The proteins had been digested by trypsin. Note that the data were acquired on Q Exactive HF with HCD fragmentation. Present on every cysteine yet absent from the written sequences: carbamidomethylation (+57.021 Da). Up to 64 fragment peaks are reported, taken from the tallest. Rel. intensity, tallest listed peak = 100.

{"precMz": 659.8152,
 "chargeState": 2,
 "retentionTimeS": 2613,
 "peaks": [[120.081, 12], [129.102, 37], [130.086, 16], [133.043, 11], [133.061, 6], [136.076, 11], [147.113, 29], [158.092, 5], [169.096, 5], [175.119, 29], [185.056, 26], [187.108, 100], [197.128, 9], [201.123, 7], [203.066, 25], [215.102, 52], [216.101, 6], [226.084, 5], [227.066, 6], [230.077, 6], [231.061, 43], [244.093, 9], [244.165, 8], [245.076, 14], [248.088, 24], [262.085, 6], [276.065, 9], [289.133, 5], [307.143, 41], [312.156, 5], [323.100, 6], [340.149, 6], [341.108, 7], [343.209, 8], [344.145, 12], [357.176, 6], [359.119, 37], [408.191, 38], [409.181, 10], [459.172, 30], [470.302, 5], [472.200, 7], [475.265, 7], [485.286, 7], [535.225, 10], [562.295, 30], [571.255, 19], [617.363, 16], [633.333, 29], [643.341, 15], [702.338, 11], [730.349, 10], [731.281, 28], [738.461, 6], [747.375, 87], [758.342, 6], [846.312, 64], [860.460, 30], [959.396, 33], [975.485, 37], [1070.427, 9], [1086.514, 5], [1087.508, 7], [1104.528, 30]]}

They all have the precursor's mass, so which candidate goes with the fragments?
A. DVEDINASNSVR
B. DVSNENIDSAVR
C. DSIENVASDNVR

A
How many b and y ions match? 11 for A, 3 for B and 2 for C.

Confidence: near certain
Matched peaks:
a2	187.11
y7	747.38
b2	215.10
y9	975.49
y8	860.46
y5	562.30
y10	1104.53
b4	459.17
y1	175.12
y6	633.33
int. ED	245.08
b3	344.15
y7-NH3	730.35
y3-H2O	343.21
y4	475.27
y10-NH3	1087.51
int. ED-H2O	227.07
y10-H2O	1086.51
y1-NH3	158.09